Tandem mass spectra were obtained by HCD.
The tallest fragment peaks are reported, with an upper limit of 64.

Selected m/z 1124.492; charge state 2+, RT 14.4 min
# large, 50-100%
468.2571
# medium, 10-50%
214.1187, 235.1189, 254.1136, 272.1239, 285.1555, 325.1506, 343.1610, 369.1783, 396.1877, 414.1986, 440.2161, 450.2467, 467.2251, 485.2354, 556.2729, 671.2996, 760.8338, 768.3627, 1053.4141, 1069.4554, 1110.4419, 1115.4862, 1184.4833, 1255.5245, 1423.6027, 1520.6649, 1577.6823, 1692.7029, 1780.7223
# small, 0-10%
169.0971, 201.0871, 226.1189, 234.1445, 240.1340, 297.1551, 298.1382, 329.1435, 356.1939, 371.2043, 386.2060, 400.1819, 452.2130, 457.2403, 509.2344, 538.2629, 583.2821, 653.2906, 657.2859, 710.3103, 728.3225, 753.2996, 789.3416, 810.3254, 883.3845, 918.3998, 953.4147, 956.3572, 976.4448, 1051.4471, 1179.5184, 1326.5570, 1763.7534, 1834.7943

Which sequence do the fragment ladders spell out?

Precursor neutral mass is 2246.969 Da (m/z 1124.492, charge state 2+).

y series, read from the C-terminus, beginning at water plus a proton (19.018):
y2 234.1445: +215.1267 = a gap consistent with K + S
y3 371.2043: +137.0598 = H
y4 468.2571: +97.0528 = P
y5 583.2821: +115.0250 = D
y7 768.3627: +185.0806 = a gap consistent with A + N, or G + Q
y8 883.3845: +115.0218 = D
y ion 1069.4554: +186.0709 = a gap consistent with W, or A + D, or E + G
y ion 1184.4833: +115.0279 = D
y ion 1255.5245: +71.0412 = A
y ion 1326.5570: +71.0325 = A
y ion 1423.6027: +97.0457 = P
y ion 1520.6649: +97.0622 = P
y ion 1577.6823: +57.0174 = G
y ion 1692.7029: +115.0206 = D
y ion 1763.7534: +71.0505 = A
y ion 1834.7943: +71.0409 = A
From: last y ion; to: whole peptide (MH+); difference: 413.18 = a stretch that the mass alone does not identify

Starting from a proton (1.007), the b series reads from the N-terminus:
b2 201.0871: +200.0798 = a gap consistent with A + E
b3 272.1239: +71.0368 = A
b4 343.1610: +71.0371 = A
b5 414.1986: +71.0376 = A
b6 485.2354: +71.0368 = A
b7 556.2729: +71.0375 = A
b8 671.2996: +115.0267 = D
b9 728.3225: +57.0229 = G
b ion 1179.5184: +451.1959 = a stretch that the mass alone does not identify
b ion 1780.7223: +601.2039 = a stretch that the mass alone does not identify

Combined: [200.0798 Da]AAAAADGPPAAD[186.0709 Da]D[185.0806 Da]DPH[215.1267 Da]. These steps give only the mass of each gap.

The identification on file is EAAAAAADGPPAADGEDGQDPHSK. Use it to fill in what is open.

200.0798 = EA (calculated 200.080)
186.0709 = GE (calculated 186.064)
185.0806 = GQ (calculated 185.080)
215.1267 = SK (calculated 215.127)
The peptide's calculated mass is 2246.968 Da.

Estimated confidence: 99%
Peaks accounted for: 169.0971 is internal-PA, 201.0871 is b2, 214.1187 is internal-AAA, 234.1445 is y2, 235.1189 is internal-PH, 240.1340 is internal-PAA, 254.1136 is b3-H2O, 272.1239 is b3, 285.1555 is internal-AAAA, 325.1506 is b4-H2O, 329.1435 is internal-AAAD, 343.1610 is b4, 371.2043 is y3, 386.2060 is a5, 396.1877 is b5-H2O, 414.1986 is b5, 450.2467 is y4-H2O, 452.2130 is internal-PPAAD, 457.2403 is a6, 467.2251 is b6-H2O, 468.2571 is y4, 485.2354 is b6, 509.2344 is internal-PPAADG, 538.2629 is b7-H2O, 556.2729 is b7, 583.2821 is y5, 653.2906 is b8-H2O, 671.2996 is b8, 710.3103 is b9-H2O, 728.3225 is b9, 760.8338 is y15++, 768.3627 is y7, 789.3416 is y16++, 883.3845 is y8, 953.4147 is y20++, 1051.4471 is b23++, 1069.4554 is y10, 1115.4862 is parent-H2O++, 1179.5184 is b14, 1184.4833 is y11, 1255.5245 is y12, 1326.5570 is y13, 1423.6027 is y14, 1520.6649 is y15, 1577.6823 is y16, 1692.7029 is y17, 1763.7534 is y18, 1780.7223 is b20, 1834.7943 is y19